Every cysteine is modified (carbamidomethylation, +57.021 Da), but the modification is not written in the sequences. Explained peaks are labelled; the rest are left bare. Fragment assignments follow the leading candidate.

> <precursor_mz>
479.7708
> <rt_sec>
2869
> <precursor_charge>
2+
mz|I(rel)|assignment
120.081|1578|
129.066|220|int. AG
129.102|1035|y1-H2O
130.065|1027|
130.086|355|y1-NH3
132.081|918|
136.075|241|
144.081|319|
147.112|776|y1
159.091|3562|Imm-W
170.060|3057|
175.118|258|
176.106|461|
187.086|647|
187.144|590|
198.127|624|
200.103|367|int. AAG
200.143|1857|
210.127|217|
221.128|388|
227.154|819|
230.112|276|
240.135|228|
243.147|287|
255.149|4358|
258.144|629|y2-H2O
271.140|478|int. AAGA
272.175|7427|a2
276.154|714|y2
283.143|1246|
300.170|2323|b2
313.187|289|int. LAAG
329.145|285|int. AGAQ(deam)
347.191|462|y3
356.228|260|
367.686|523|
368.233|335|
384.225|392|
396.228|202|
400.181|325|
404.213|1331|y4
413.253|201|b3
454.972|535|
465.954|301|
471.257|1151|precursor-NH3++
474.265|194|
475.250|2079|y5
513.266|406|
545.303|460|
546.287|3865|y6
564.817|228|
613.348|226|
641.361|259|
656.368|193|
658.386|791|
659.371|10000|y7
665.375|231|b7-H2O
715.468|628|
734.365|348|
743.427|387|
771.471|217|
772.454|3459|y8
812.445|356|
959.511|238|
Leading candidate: WLLAAGAQ(deam)K, probability 99%
Formula: C45H71N11O12 | Calculated monoisotopic mass: 957.5284 Da | Share of listed intensity explained: 60% | Protein: Tripeptidyl-peptidase 1 (TPP1, O14773) | Neutral mass: 957.527 Da

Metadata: Taxonomy: Homo sapiens. Proteins were subjected to digestion with trypsin. Fragmentation: HCD.